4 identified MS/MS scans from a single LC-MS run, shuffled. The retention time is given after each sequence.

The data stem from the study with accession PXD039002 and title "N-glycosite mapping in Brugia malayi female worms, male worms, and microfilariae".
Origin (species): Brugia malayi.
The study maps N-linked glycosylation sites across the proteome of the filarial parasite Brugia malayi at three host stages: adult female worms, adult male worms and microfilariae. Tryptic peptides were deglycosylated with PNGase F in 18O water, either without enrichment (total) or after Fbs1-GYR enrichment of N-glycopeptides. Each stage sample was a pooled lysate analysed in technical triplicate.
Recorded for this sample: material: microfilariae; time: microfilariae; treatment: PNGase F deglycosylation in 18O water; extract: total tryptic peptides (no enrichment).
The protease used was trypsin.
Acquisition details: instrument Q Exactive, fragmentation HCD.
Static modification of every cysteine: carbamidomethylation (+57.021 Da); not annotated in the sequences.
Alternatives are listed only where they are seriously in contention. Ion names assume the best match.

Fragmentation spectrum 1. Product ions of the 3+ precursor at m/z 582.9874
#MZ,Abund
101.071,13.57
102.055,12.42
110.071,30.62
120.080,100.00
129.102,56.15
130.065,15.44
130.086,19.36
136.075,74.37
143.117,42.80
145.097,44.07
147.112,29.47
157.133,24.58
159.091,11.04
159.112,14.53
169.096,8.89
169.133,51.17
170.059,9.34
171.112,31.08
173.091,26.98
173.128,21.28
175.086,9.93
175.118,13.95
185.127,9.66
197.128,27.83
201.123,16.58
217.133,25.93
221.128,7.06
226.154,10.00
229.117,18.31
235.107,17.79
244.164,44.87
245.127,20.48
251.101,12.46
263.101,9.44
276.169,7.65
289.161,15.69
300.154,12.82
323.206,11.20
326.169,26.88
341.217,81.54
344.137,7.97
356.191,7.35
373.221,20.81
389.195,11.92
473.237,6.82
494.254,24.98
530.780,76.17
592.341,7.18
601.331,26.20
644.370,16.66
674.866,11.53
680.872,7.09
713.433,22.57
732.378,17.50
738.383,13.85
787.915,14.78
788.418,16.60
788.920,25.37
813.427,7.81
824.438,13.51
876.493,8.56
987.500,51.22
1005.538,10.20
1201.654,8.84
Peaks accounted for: 147.112 = y1 +K; 244.164 = y2 +P; 341.217 = y3 +P; 713.433 = y6 +PFK; 876.493 = y7 +Y; 1005.538 = y8 +E; 1201.654 = y10 +PV; 601.331 = y10 2+; 674.866 = y11 2+ +F; 732.378 = y12 2+ +D; 788.920 = y13 2+ +I; 824.438 = y14 2+ +A; 171.112 = b2 +VA; 129.102 = y1-H2O; 130.086 = y1-NH3; 226.154 = y2-H2O; 323.206 = y3-H2O; 143.117 = a2; 300.154 = internal AID; 326.169 = internal PVE; 373.221 = internal PFK; 473.237 = internal IDFP; 102.055 = Imm-E; 120.080 = Imm-F; 136.075 = Imm-Y
Proposed sequence: VAIDFPVEYPFKPPK
Assignment confidence: 99%
Lower-ranked matches: none
RT (min): 122.5

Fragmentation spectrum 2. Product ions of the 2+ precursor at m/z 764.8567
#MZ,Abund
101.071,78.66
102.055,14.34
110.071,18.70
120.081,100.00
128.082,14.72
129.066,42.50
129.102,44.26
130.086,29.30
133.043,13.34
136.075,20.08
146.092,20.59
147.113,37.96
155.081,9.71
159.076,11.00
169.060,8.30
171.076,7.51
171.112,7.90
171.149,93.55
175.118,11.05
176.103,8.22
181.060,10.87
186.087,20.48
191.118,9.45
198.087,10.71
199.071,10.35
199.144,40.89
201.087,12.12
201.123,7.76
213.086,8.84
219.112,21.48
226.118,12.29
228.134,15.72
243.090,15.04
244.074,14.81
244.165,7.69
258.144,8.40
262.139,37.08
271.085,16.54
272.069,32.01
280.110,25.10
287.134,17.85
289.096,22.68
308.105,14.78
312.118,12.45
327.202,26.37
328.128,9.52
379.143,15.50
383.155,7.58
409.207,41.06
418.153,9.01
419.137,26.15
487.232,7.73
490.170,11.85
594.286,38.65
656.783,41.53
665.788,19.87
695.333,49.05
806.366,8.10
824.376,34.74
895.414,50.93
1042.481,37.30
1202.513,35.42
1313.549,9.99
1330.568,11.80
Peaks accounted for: 147.113 = y1 +K; 262.139 = y2 +D; 409.207 = y3 +F; 594.286 = y5 +GQ; 695.333 = y6 +T; 824.376 = y7 +E; 895.414 = y8 +A; 1042.481 = y9 +F; 1202.513 = y10 +C; 1330.568 = y11 +Q; 665.788 = y11 2+; 199.144 = b2 +VV; 327.202 = b3 +Q; 487.232 = b4 +C; 129.102 = y1-H2O; 130.086 = y1-NH3; 806.366 = y7-H2O; 1313.549 = y11-NH3; 656.783 = y11-H2O 2+; 171.149 = a2; 159.076 = internal TG; 186.087 = internal GQ; 191.118 = internal FA-CO; 201.087 = internal AE; 219.112 = internal FA; 228.134 = internal VQ; 280.110 = internal CF-CO; 287.134 = internal TGQ; 289.096 = internal QC; 308.105 = internal CF; 379.143 = internal CFA; 101.071 = Imm-Q; 102.055 = Imm-E; 120.081 = Imm-F; 133.043 = Imm-C(cam)
Proposed sequence: VVQCFAETGQFDK
Assignment confidence: 99%
Lower-ranked matches: none
RT (min): 53.5

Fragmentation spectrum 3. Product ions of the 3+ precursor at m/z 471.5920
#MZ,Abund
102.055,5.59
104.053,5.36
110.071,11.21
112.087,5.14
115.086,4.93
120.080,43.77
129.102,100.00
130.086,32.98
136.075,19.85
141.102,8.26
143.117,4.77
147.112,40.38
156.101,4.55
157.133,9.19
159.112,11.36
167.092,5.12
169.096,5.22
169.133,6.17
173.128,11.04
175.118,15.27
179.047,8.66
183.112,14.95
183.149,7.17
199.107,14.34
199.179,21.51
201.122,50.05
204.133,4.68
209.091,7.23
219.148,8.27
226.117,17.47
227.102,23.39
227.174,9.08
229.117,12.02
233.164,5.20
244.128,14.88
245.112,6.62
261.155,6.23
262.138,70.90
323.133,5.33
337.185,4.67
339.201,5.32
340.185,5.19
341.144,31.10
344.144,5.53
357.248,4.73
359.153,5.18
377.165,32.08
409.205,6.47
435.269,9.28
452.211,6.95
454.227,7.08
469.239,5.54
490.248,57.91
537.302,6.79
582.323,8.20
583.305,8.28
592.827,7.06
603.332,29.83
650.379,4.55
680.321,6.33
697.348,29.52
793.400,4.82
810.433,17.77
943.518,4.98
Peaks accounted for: 147.112 = y1 +K; 262.138 = y2 +D; 377.165 = y3 +D; 490.248 = y4 +L; 603.332 = y5 +L; 592.827 = y10 2+; 229.117 = b2 +DL; 583.305 = b5 +KPE; 697.348 = b6 +N; 810.433 = b7 +L; 129.102 = y1-H2O; 130.086 = y1-NH3; 244.128 = y2-H2O; 245.112 = y2-NH3; 359.153 = y3-H2O; 339.201 = b3-H2O; 340.185 = b3-NH3; 680.321 = b6-NH3; 793.400 = b7-NH3; 201.122 = a2; 199.107 = internal PE-CO; 199.179 = internal LL-CO; 209.091 = internal PE-H2O; 227.102 = internal PE; 227.174 = internal LL; 323.133 = internal PEN-H2O; 341.144 = internal PEN; 344.144 = internal LDD; 454.227 = internal PENL; 469.239 = internal KPEN; 102.055 = Imm-E
Proposed sequence: DLKPENLLLDDK
Assignment confidence: 99%
Lower-ranked matches: none
RT (min): 70.3

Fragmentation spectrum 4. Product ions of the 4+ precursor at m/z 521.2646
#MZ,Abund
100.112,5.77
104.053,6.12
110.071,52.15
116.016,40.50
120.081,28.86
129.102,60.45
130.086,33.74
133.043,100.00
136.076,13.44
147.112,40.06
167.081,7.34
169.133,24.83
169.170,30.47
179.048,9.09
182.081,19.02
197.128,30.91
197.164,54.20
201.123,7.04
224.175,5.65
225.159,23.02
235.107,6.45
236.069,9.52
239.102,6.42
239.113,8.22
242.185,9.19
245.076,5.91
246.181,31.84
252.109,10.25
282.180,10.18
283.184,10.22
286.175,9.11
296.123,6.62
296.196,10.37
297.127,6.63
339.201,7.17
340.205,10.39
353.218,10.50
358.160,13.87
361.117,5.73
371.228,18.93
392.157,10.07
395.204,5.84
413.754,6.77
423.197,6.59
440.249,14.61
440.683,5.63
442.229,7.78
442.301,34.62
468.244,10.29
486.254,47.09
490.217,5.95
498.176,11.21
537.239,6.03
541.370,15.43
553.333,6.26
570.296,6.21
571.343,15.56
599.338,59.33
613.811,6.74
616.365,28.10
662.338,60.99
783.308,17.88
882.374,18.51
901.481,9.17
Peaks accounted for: 147.112 = y1 +K; 246.181 = y2 +V; 442.301 = y4 +PV; 541.370 = y5 +V; 901.481 = y8 +NMD; 570.296 = y10 2+ +TH; 613.811 = y11 2+ +S; 662.338 = y12 2+ +P; 242.185 = b2 +KL; 371.228 = b3 +E; 486.254 = b4 +D; 599.338 = b5 +I; 129.102 = y1-H2O; 130.086 = y1-NH3; 224.175 = b2-H2O; 225.159 = b2-NH3; 353.218 = b3-H2O; 468.244 = b4-H2O; 571.343 = a5; 296.196 = internal VPV; 358.160 = internal LED; 361.117 = internal NMD; 423.197 = internal PSTH; 498.176 = internal HNMD; 537.239 = internal PSTHN; 104.053 = Imm-M; 110.071 = Imm-H; 133.043 = Imm-C(cam)
Proposed sequence: KLEDICPSTHNMDVPVVK
Assignment confidence: 99%
Lower-ranked matches: none
RT (min): 59.1